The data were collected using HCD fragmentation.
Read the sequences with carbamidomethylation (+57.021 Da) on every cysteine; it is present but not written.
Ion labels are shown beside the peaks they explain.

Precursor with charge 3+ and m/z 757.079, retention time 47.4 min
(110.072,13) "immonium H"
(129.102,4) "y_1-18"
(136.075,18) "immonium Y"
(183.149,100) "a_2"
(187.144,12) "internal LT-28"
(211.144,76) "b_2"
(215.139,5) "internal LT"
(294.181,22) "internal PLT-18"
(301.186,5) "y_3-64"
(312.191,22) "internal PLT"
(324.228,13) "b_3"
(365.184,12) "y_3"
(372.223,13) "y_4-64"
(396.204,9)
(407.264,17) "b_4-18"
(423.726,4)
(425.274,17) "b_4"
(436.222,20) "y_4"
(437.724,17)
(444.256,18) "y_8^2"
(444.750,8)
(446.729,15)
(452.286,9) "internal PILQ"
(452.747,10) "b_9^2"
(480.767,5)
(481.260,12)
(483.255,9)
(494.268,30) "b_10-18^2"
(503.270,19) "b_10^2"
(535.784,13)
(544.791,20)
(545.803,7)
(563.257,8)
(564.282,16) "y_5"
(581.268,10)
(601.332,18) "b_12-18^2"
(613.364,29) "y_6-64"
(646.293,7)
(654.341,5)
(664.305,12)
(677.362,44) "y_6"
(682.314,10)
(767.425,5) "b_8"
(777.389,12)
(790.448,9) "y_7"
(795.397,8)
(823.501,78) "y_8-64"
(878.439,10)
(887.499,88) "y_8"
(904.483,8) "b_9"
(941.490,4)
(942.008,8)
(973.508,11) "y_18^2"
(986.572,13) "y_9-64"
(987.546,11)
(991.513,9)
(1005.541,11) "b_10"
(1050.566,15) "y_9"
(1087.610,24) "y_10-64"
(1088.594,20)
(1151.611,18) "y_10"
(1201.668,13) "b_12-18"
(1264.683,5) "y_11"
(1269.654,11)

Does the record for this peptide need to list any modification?
Yes. On the peptide: oxidation on M19.

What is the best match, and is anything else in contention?
IPLTLGGDHTITYPILQAM[Oxidation]AK
Match probability: 99%

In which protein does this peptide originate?
Guanidino acid hydrolase, mitochondrial (AGMAT, Q9BSE5), residues 154 to 174.